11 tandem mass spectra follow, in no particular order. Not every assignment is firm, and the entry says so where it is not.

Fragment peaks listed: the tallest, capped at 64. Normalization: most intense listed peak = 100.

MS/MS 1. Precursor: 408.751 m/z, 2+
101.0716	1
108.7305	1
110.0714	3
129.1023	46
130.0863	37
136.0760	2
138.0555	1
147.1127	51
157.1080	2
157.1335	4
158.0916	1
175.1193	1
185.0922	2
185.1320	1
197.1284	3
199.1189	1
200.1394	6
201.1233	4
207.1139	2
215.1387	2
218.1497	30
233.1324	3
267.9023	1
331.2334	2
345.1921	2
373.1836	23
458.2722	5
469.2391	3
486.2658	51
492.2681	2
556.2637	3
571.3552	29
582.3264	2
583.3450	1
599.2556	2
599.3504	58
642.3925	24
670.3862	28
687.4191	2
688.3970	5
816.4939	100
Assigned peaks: 147.1127 -> y1 | 218.1497 -> y2 | 331.2334 -> y3 | 373.1836 -> b3 | 486.2658 -> b4 | 599.3504 -> b5 | 670.3862 -> b6 | 129.1023 -> y1-18 | 130.0863 -> y1-17 | 200.1394 -> y2-18 | 201.1233 -> y2-17 | 469.2391 -> b4-17 | 582.3264 -> b5-17 | 458.2722 -> a4 | 571.3552 -> a5 | 642.3925 -> a6 | 816.4939 -> precursor
Assignment: RSELIAK
Chance of being right: 0.50

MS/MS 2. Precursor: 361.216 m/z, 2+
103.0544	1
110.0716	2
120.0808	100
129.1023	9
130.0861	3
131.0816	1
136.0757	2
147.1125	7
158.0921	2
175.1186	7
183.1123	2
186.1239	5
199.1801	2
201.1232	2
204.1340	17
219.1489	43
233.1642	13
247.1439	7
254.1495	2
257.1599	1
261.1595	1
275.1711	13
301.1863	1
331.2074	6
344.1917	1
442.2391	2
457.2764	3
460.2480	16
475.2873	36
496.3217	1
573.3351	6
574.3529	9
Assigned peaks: 147.1125 -> y1 | 204.1340 -> y2 | 275.1711 -> y3 | 475.2873 -> y5 | 574.3529 -> y6 | 247.1439 -> b2 | 129.1023 -> y1-18 | 130.0861 -> y1-17 | 186.1239 -> y2-18 | 257.1599 -> y3-18 | 344.1917 -> y4-18 | 457.2764 -> y5-18 | 219.1489 -> a2 | 183.1123 -> int. LS-18 | 201.1232 -> int. LS | 120.0808 -> immonium F
Assignment: FVLSAGK
Chance of being right: 0.80

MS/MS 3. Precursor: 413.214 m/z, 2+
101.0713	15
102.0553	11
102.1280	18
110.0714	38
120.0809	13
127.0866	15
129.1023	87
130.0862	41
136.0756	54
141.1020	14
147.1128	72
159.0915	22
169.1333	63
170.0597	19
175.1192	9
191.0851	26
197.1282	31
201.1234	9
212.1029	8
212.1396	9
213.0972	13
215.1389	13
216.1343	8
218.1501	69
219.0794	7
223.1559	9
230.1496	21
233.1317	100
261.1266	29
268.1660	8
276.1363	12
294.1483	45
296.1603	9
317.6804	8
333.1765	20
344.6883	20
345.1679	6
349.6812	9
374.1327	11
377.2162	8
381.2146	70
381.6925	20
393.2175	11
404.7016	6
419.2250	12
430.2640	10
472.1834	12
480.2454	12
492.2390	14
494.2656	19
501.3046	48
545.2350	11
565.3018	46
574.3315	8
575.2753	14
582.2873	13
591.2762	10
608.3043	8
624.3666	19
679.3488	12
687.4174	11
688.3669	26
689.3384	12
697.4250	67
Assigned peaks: 147.1128 -> y1 | 294.1483 -> y2 | 393.2175 -> y3 | 494.2656 -> y4 | 565.3018 -> y5 | 261.1266 -> b2 | 129.1023 -> y1-18 | 130.0862 -> y1-17 | 230.1496 -> y2-64 | 276.1363 -> y2-18 | 430.2640 -> y4-64 | 501.3046 -> y5-64 | 197.1282 -> b2-64 | 268.1660 -> b3-64 | 233.1317 -> a2 | 381.2146 -> precursor-64^2 | 404.7016 -> precursor-17^2
Assignment: M(ox)LATVM(ox)K
Chance of being right: 0.90

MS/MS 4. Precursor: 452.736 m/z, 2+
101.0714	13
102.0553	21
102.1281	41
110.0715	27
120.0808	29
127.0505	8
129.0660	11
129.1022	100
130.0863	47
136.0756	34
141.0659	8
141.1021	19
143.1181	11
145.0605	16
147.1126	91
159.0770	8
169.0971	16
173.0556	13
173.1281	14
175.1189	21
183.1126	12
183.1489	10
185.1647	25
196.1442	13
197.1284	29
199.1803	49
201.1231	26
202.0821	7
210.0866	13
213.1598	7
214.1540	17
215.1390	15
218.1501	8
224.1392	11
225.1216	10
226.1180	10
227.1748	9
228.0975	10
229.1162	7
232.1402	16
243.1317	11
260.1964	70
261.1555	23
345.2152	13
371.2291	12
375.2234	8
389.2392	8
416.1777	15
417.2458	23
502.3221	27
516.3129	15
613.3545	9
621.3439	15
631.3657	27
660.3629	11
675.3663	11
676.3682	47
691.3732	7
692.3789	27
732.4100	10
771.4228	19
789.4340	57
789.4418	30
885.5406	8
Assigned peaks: 147.1126 -> y1 | 260.1964 -> y2 | 389.2392 -> y3 | 502.3221 -> y4 | 631.3657 -> y5 | 732.4100 -> y6 | 789.4340 -> y7 | 173.0556 -> b2 | 129.1022 -> y1-18 | 130.0863 -> y1-17 | 371.2291 -> y3-18 | 613.3545 -> y5-18 | 771.4228 -> y7-18 | 145.0605 -> a2 | 102.0553 -> immonium E
Assignment: DGTELELK
Chance of being right: 0.99

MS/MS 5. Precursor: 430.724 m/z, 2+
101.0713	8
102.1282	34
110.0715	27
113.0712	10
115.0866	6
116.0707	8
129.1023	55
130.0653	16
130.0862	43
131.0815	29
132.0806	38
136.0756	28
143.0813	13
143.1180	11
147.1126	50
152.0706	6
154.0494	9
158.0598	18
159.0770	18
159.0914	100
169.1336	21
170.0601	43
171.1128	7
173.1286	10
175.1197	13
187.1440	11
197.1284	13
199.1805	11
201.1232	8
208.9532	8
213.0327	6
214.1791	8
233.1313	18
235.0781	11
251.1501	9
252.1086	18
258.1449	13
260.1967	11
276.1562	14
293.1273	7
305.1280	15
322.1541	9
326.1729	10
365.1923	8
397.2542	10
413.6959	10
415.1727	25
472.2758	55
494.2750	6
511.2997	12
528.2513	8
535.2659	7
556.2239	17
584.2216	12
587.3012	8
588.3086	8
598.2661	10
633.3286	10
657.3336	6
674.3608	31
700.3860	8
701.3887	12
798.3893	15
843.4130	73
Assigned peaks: nothing assigned
Assignment: unidentified

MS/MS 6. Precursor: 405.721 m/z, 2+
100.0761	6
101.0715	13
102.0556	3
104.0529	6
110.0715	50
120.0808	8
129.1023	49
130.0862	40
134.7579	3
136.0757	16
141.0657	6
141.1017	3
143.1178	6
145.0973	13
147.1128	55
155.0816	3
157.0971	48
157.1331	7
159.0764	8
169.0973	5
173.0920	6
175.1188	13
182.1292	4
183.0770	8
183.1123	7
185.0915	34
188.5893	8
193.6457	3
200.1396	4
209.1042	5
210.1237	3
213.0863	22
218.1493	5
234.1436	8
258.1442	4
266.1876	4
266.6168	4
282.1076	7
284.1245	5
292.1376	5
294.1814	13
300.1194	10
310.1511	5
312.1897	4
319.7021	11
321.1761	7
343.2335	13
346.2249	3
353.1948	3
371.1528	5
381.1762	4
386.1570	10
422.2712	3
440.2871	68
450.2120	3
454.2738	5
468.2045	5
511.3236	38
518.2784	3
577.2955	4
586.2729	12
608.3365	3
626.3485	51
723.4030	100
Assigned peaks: 147.1128 -> y1 | 343.2335 -> y3 | 440.2871 -> y4 | 511.3236 -> y5 | 626.3485 -> y6 | 723.4030 -> y7 | 185.0915 -> b2 | 300.1194 -> b3 | 371.1528 -> b4 | 468.2045 -> b5 | 129.1023 -> y1-18 | 130.0862 -> y1-17 | 608.3365 -> y6-18 | 353.1948 -> y7-18^2 | 282.1076 -> b3-18 | 157.0971 -> a2 | 141.1017 -> int. AP-28 | 169.0973 -> int. AP | 213.0863 -> int. PD | 284.1245 -> int. PDA | 294.1814 -> int. PPV | 381.1762 -> int. PDAP | 577.2955 -> int. PDAPPV
Assignment: SPDAPPVK
Chance of being right: 0.95

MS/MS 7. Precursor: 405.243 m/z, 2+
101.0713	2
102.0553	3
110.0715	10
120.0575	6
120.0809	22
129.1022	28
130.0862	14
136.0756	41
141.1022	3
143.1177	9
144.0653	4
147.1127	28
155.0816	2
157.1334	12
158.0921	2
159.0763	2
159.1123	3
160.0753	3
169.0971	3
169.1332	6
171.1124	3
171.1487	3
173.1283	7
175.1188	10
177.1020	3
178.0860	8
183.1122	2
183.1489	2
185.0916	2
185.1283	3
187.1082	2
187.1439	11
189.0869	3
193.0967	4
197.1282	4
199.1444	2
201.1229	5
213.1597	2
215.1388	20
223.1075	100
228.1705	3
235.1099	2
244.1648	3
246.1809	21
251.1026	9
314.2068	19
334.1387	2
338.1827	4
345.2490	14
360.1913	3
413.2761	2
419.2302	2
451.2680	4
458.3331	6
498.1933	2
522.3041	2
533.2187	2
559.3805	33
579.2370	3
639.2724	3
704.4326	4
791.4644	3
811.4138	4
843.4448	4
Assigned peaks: 147.1127 -> y1 | 246.1809 -> y2 | 345.2490 -> y3 | 458.3331 -> y4 | 559.3805 -> y5 | 251.1026 -> b2 | 129.1022 -> y1-18 | 130.0862 -> y1-17 | 228.1705 -> y2-18 | 704.4326 -> y6-18 | 334.1387 -> b3-18 | 223.1075 -> a2 | 171.1487 -> int. VV-28 | 187.1439 -> int. TI-28 | 197.1282 -> int. TI-18 | 199.1444 -> int. VV | 213.1597 -> int. IV | 215.1388 -> int. TI | 314.2068 -> int. TIV | 413.2761 -> int. TIVV | 136.0756 -> immonium Y
Assignment: SYTIVVK
Chance of being right: 0.90

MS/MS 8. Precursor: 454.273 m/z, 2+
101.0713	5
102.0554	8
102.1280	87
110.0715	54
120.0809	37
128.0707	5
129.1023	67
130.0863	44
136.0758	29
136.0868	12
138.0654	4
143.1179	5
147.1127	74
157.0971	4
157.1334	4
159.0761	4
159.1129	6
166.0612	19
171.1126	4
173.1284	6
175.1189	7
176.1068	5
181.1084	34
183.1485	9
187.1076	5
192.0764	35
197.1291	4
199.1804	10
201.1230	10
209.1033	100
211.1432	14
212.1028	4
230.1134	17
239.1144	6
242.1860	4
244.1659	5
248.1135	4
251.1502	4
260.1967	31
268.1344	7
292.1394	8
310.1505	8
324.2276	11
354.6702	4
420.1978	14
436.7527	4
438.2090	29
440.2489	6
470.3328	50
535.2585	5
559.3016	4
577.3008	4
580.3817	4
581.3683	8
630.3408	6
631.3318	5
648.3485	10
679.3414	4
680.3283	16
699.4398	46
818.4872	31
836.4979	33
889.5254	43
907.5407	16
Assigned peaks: 147.1127 -> y1 | 260.1967 -> y2 | 470.3328 -> y4 | 699.4398 -> y6 | 836.4979 -> y7 | 209.1033 -> b2 | 310.1505 -> b3 | 438.2090 -> b4 | 535.2585 -> b5 | 268.1344 -> b5^2 | 648.3485 -> b6 | 129.1023 -> y1-18 | 130.0863 -> y1-17 | 242.1860 -> y2-18 | 581.3683 -> y5-17 | 818.4872 -> y7-18 | 292.1394 -> b3-18 | 420.1978 -> b4-18 | 630.3408 -> b6-18 | 181.1084 -> a2 | 907.5407 -> precursor | 183.1485 -> int. PL-28 | 211.1432 -> int. PL | 212.1028 -> int. TQ-18 | 230.1134 -> int. TQ | 239.1144 -> int. HT | 324.2276 -> int. PLL | 440.2489 -> int. TQPL | 101.0713 -> immonium Q | 110.0715 -> immonium H
Assignment: AHTQPLLK
Chance of being right: 0.98

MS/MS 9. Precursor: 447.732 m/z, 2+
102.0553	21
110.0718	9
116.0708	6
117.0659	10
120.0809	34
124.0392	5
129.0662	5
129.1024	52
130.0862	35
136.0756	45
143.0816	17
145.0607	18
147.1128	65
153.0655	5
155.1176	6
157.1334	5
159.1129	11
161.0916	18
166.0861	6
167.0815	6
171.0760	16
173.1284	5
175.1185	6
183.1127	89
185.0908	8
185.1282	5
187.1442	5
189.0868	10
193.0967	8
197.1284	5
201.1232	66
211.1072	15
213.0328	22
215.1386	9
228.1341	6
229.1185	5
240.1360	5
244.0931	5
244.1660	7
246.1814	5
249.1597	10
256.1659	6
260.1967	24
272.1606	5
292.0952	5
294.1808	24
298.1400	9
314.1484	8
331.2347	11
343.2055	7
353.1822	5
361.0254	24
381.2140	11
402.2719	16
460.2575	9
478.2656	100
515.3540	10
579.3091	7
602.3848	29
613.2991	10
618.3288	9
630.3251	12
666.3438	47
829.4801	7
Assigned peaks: 147.1128 -> y1 | 294.1808 -> y2 | 381.2140 -> y3 | 478.2656 -> y4 | 579.3091 -> y5 | 666.3438 -> y6 | 229.1185 -> b2 | 129.1024 -> y1-18 | 130.0862 -> y1-17 | 460.2575 -> y4-18 | 211.1072 -> b2-18 | 298.1400 -> b3-18 | 102.0553 -> a1 | 201.1232 -> a2 | 161.0916 -> int. ST-28 | 167.0815 -> int. PS-18 | 171.0760 -> int. ST-18 | 185.0908 -> int. PS | 189.0868 -> int. ST | 120.0809 -> immonium F
Assignment: EVSTPSFK
Chance of being right: 0.95

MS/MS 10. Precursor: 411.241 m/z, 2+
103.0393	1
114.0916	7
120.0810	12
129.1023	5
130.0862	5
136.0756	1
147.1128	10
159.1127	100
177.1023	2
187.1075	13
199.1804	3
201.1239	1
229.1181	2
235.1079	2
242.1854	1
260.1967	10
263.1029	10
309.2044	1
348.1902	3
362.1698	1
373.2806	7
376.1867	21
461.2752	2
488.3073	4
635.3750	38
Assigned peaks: 147.1128 -> y1 | 260.1967 -> y2 | 373.2806 -> y3 | 488.3073 -> y4 | 635.3750 -> y5 | 187.1075 -> b2 | 129.1023 -> y1-18 | 130.0862 -> y1-17 | 242.1854 -> y2-18 | 159.1127 -> a2 | 201.1239 -> int. DL-28 | 229.1181 -> int. DL | 235.1079 -> int. FD-28 | 263.1029 -> int. FD | 362.1698 -> int. VFD | 376.1867 -> int. FDL | 120.0810 -> immonium F
Assignment: SVFDLIK
Chance of being right: 0.95

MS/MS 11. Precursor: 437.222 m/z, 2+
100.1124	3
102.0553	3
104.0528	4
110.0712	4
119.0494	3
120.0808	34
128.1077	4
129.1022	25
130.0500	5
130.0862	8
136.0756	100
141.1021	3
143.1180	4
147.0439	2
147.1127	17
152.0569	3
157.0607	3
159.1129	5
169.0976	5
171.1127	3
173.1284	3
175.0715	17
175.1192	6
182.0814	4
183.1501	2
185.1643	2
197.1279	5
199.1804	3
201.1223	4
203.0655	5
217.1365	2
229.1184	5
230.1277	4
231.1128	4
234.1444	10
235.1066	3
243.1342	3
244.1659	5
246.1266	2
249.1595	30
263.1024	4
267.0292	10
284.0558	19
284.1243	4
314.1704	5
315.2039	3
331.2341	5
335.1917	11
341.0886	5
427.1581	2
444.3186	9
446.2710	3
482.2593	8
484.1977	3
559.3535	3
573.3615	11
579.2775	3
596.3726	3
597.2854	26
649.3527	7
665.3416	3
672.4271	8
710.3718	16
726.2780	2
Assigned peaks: 147.1127 -> y1 | 234.1444 -> y2 | 335.1917 -> y3 | 482.2593 -> y4 | 597.2854 -> y5 | 710.3718 -> y6 | 129.1022 -> y1-18 | 130.0862 -> y1-17 | 579.2775 -> y5-18 | 249.1595 -> a2 | 201.1223 -> int. LD-28 | 229.1184 -> int. LD | 235.1066 -> int. DF-28 | 263.1024 -> int. DF | 120.0808 -> immonium F | 136.0756 -> immonium Y
Assignment: YLDFTSK
Chance of being right: 0.98

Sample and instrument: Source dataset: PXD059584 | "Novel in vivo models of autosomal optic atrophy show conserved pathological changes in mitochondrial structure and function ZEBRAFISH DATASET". Taxonomy: Danio rerio. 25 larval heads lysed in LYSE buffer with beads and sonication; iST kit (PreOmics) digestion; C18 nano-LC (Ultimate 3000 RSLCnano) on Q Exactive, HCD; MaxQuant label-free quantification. Sample conditions: material: larval heads. The proteins were cleaved with trypsin. Instrument | Q Exactive. Multiply charged fragments may be listed at their singly charged m/z, since the data were charge-deconvoluted.